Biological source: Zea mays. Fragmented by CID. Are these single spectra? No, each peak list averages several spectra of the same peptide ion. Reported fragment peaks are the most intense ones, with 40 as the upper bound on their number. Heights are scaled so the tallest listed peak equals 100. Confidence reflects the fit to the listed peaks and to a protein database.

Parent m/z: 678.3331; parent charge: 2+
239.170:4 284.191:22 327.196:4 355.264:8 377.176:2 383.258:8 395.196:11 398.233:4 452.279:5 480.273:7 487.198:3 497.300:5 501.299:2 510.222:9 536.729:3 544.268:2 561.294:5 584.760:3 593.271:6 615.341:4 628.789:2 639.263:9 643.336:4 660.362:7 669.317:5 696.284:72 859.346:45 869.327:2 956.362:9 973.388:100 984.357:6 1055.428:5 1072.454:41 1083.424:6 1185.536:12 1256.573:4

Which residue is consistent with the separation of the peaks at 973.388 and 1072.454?
A residue mass of 99.068, that of valine (V), matches the observed gap of 99.066.

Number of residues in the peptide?
12 amino acid residues.

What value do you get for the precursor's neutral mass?
From (m/z − 1.00728) × 2 we get 1354.652 Da.

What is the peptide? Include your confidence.
VALVNYGEDYGR [99%]

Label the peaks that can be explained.
284.19 b3, 327.20 internal LVN, 355.26 a4, 377.18 internal VNY, 383.26 b4, 395.20 y3, 398.23 internal ALVN, 480.27 b5-NH3, 487.20 y8^2, 497.30 b5, 510.22 y4, 536.73 y9^2, 584.76 y10-NH3^2, 593.27 y10^2, 628.79 y11^2, 639.26 y5, 643.34 b6-NH3, 660.36 b6, 669.32 p-H2O^2, 696.28 y6, 859.35 y7, 956.36 y8-NH3, 973.39 y8, 1055.43 y9-NH3, 1072.45 y9, 1185.54 y10, 1256.57 y11

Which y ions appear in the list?
y3, y4, y5, y6, y7, y8, y9, y10 and y11.

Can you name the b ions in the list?
b3, b4, b5 and b6.

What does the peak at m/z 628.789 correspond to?
The peak at m/z 628.789 comes from y11^2, that is, the last 11 residues (ALVNYGEDYGR), charge 2+.

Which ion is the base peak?
m/z 973.388 is y8: the last 8 residues (NYGEDYGR), charge 1+.